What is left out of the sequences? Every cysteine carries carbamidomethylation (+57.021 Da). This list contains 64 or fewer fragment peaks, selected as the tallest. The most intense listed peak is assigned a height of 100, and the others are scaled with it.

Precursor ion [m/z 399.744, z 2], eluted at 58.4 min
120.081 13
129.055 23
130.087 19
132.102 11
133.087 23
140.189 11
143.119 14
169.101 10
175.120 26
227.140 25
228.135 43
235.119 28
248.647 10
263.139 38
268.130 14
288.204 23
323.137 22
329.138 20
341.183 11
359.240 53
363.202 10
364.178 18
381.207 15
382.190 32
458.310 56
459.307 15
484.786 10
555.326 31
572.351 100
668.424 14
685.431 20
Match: (ac)-ALNVALR [high]
PTMs: acetylation on the N-terminus
Chemical formula: C35H63N11O10
Matched intensity: 51%
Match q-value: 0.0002
Measured neutral mass: 797.473 Da
Stretches of unproven order: none
Fragment annotation:
m/z 175.120: y1
m/z 227.140: b2
m/z 228.135: internal LN
m/z 288.204: y2
m/z 341.183: b3
m/z 359.240: y3
m/z 458.310: y4
m/z 555.326: y5-17
m/z 572.351: y5
m/z 685.431: y6

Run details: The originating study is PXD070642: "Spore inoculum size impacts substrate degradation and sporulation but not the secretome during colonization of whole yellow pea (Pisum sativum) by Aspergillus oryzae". Species in the dataset: Lathyrus oleraceus and Aspergillus oryzae RIB40. Conditions of this sample: material: aqueous extract of colonized pea; time: 7 days; medium: whole yellow pea (solid-state fermentation). Digested with trypsin. The instrument in this experiment was Orbitrap Exploris 480.